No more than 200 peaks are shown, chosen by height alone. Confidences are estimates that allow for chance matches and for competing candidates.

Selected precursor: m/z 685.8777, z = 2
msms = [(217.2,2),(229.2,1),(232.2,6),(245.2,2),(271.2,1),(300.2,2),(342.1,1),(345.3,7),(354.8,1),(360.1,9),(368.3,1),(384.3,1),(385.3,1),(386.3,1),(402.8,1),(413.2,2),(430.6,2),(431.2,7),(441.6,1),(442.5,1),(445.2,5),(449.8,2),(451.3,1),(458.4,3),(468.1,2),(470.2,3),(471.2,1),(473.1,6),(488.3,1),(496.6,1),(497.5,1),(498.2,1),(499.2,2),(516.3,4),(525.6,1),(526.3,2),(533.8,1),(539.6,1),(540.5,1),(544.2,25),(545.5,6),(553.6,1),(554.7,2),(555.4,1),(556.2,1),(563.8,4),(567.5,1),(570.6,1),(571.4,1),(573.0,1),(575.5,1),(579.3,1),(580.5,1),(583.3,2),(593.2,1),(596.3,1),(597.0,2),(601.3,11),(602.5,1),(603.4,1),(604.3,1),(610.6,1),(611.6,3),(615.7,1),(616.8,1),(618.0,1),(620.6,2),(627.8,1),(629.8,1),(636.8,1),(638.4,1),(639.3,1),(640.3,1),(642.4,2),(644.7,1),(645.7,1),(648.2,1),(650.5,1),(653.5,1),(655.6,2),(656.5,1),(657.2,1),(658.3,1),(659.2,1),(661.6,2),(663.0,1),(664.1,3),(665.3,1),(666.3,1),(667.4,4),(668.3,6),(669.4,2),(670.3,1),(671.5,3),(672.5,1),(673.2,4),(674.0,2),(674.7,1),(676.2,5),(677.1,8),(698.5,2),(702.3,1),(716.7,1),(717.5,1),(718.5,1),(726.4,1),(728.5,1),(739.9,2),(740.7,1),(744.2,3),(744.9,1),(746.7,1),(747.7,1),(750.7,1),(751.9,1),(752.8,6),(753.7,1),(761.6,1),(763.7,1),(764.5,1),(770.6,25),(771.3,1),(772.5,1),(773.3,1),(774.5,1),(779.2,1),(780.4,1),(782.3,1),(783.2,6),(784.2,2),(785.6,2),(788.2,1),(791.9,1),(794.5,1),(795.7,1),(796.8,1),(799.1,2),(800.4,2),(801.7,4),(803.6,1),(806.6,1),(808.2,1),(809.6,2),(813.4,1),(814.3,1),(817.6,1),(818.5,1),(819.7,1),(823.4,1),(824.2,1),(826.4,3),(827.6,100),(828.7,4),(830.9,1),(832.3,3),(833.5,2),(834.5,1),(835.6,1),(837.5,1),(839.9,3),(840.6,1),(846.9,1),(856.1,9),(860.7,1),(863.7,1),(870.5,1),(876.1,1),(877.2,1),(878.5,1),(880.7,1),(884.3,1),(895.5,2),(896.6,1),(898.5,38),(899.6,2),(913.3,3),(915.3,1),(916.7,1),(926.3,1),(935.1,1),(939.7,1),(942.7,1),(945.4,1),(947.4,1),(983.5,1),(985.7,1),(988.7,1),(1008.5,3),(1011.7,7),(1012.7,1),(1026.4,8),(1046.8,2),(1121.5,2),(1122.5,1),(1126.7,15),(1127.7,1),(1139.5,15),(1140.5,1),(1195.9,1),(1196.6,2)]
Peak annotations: 232.2 is y2; 345.3 is y3; 458.4 is y4; 545.5 is y5; 770.6 is y7; 827.6 is y8; 898.5 is y9; 1011.7 is y10; 1126.7 is y11; 563.8 is y11++; 360.1 is b3; 473.1 is b4; 544.2 is b5; 601.3 is b6; 826.4 is b8; 913.3 is b9; 1026.4 is b10; 1139.5 is b11; 526.3 is b5-H2O; 1008.5 is b10-H2O; 1121.5 is b11-H2O; 445.2 is a4; 516.3 is a5; 677.1 is precursor-H2O++; 828.7 is y8 isotope; 899.6 is y9 isotope; 1012.7 is y10 isotope; 1122.5 is b11-H2O isotope; 1127.7 is y11 isotope; 1140.5 is b11 isotope
Suggested sequence: MIDLAGPQSIIGR
Estimated confidence: 99%
Mods: none | Theoretical neutral mass: 1369.7388 Da | Intensity explained: 58% | Backbone bonds with an ion: 9 of 12 | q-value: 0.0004 | Residues the ladder does not order: M1-I2, P7-Q8, G12-R13

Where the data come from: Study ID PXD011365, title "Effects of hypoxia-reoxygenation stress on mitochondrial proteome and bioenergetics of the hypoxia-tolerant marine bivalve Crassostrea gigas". This one is from Magallana gigas. Experimental condition: material: gill mitochondria. The peptides result from digestion with trypsin. Fragment ions were generated by CID. Low-resolution MS/MS; allow 0.5 m/z on fragment masses.